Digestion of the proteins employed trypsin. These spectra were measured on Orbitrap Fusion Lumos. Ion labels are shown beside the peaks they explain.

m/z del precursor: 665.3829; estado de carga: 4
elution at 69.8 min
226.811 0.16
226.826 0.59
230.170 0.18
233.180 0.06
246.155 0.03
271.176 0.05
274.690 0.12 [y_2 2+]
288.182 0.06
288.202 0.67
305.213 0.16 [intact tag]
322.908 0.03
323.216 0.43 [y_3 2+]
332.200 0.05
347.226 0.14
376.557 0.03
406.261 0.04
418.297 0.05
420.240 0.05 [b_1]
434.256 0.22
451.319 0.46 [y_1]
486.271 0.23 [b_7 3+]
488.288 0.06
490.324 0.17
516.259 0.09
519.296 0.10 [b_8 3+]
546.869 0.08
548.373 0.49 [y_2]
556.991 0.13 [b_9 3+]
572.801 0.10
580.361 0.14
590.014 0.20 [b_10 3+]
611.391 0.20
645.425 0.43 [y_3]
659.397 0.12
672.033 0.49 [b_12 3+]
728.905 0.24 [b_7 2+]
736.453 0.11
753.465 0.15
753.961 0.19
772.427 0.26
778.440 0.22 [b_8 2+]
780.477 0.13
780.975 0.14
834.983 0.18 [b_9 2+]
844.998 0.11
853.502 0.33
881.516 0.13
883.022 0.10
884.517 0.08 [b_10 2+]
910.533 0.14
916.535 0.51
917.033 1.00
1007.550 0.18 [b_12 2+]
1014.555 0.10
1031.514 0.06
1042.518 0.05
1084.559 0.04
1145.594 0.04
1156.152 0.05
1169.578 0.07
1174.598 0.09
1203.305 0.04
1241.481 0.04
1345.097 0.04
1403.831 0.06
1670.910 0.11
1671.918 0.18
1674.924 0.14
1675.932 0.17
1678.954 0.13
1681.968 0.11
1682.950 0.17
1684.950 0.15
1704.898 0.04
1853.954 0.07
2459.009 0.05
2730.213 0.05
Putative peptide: [TMTpro]-DRGEK[TMTpro]FDVIVMDPPK[TMTpro] [99%]
Modifications: a TMTpro tag on the N-terminus, a TMTpro tag on K5 and a TMTpro tag on K15
Calculated monoisotopic mass: 2657.5032 Da
Error: -0.3 ppm
Intensity explained: 33%
Backbone bonds with an ion: 8 of 14
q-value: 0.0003
Measured neutral mass: 2657.502 Da